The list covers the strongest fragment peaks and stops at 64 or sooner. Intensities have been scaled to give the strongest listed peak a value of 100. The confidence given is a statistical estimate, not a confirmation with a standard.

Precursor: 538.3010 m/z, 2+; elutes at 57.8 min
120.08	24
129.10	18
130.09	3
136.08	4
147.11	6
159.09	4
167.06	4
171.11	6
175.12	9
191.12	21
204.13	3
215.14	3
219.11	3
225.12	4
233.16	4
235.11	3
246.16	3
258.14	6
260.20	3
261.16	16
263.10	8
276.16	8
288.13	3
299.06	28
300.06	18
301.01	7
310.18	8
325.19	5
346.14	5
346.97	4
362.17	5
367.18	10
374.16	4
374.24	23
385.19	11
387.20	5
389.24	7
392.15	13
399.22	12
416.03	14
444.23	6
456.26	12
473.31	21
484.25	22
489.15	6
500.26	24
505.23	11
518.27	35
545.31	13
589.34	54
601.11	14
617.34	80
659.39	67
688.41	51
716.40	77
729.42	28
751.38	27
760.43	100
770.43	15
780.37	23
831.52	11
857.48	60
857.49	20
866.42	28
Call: AFPTWVIGGK (confidence 0.99)
Modified residues: none; Elemental formula: C53H78N12O12; Theoretical neutral mass: 1074.5862 Da; Error: +1.1 ppm; Intensity explained: 34%; Bonds covered: 8 of 9; Precursor neutral mass: 1074.587 Da; Stretches of unproven order: A1-F2
Annotation: 147.11 y1 | 204.13 y2 | 261.16 y3 | 374.24 y4 | 473.31 y5 | 659.39 y6 | 760.43 y7 | 857.49 y8 | 219.11 b2 | 129.10 y1-H2O | 130.09 y1-NH3 | 191.12 a2 | 367.18 PTW-H2O internal | 385.19 PTW internal | 456.26 WVIG internal | 484.25 PTWV internal | 120.08 imm(F) | 159.09 imm(W)

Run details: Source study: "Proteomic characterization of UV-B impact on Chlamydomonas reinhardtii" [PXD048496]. Sampled organism(s): Chlamydomonas reinhardtii. Cells disrupted with glass beads; membrane-enriched pellet solubilized in SDS/Laemmli, stacked in NuPAGE gel, in-gel trypsin digestion; nanoLC-MS/MS on a C18 column with 120-min gradient, Q Exactive HF, label-free. Sample conditions: material: cells, membrane-enriched pellet; treatment: control (UV-B blocked); time: 16 h; medium: High Salt Medium. The proteins underwent trypsin digestion. The spectra were recorded on Q Exactive HF.